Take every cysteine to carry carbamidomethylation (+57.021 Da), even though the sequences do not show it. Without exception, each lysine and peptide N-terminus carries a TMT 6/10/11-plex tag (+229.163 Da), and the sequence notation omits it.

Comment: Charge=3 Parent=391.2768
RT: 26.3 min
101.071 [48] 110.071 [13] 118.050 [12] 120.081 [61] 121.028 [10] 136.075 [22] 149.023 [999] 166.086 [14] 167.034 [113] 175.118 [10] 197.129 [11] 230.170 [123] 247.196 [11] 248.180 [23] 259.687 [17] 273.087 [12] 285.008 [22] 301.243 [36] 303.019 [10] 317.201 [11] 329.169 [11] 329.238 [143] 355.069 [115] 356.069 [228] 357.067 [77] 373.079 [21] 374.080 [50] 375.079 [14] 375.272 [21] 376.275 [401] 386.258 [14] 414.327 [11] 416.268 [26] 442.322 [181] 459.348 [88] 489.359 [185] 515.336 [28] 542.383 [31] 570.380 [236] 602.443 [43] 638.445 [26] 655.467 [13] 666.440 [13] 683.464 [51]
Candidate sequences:
#1 GIVALIK [0.90]
Modifications: only the fixed ones; Calculated mass: 1170.8106 Da; Matched intensity: 30%; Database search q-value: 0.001; Neutral mass: 1170.809 Da
Peak annotations:
101.071 [48](?) 110.071 [13](?) 118.050 [12](?) 120.081 [61](?) 121.028 [10](?) 136.075 [22](?) 149.023 [999](?) 166.086 [14](?) 167.034 [113](?) 175.118 [10](?) 197.129 [11](?) 230.170 [123](cleaved tag) 247.196 [11](?) 248.180 [23](?) 259.687 [17](?) 273.087 [12](?) 285.008 [22](?) 301.243 [36](?) 303.019 [10](?) 317.201 [11](?) 329.169 [11](?) 329.238 [143](?) 355.069 [115](?) 356.069 [228](?) 357.067 [77](?) 373.079 [21](?) 374.080 [50](?) 375.079 [14](?) 375.272 [21](?) 376.275 [401](y_1) 386.258 [14](?) 414.327 [11](?) 416.268 [26](?) 442.322 [181](?) 459.348 [88](?) 489.359 [185](y_2) 515.336 [28](?) 542.383 [31](a_4) 570.380 [236](b_4) 602.443 [43](y_3) 638.445 [26](?) 655.467 [13](y_4-H2O) 666.440 [13](?) 683.464 [51](b_5)

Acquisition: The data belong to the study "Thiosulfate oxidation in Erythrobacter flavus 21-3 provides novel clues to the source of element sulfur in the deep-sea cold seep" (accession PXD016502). The material is from Qipengyuania flava. Cells lysed in 8 M urea with sonication, reduced, alkylated and digested with trypsin; TMT labelled; high-pH reversed-phase fractionation into 18 fractions; nanoLC-MS/MS on a Q Exactive Plus with an EASY-nLC 1000. Sample details: strain: 21-3; genome: CP032228; material: cells; genotype: wild type; medium: 2216E marine broth in artificial seawater. Digested with trypsin. The fragmentation method was HCD, and the measurements were made on Q Exactive Plus.